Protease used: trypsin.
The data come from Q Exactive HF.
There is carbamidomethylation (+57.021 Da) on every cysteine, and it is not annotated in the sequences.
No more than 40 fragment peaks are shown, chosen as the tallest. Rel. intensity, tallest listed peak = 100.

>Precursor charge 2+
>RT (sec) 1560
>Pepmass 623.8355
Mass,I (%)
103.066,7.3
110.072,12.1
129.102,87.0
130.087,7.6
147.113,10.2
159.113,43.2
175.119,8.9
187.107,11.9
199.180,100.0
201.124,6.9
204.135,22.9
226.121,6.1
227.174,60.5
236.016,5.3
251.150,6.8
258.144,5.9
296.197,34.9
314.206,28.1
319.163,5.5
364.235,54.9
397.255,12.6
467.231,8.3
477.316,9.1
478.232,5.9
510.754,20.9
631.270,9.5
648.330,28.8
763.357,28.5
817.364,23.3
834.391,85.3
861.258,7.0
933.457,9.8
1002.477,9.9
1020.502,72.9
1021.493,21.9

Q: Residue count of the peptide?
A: A total of 12 residues.

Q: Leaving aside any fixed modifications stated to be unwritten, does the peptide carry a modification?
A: The answer is no.

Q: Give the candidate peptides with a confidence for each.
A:
1. ILSVADSNKDGK, probability 0.99

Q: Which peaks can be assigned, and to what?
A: y1-H2O+ (129.102), y1-NH3+ (130.087), y1+ (147.113), y2-NH3+ (187.107), a2+ (199.180), int(LS) (201.124), y2+ (204.135), b2+ (227.174), int(SVA) (258.144), b3-H2O+ (296.197), b3+ (314.206), y3+ (319.163), y9++ (467.231), y10++ (510.754), y6+ (648.330), y7+ (763.357), y8-NH3+ (817.364), y8+ (834.391), y9+ (933.457), y10-H2O+ (1002.477), y10+ (1020.502)

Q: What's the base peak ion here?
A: Ion a2+ is the peak at m/z 199.180: the first 2 residues (IL), charge 1+, minus CO.

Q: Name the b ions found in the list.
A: b2 and b3.

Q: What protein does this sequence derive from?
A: Plastin-1 (PLS1, Q14651), residues 59 to 70.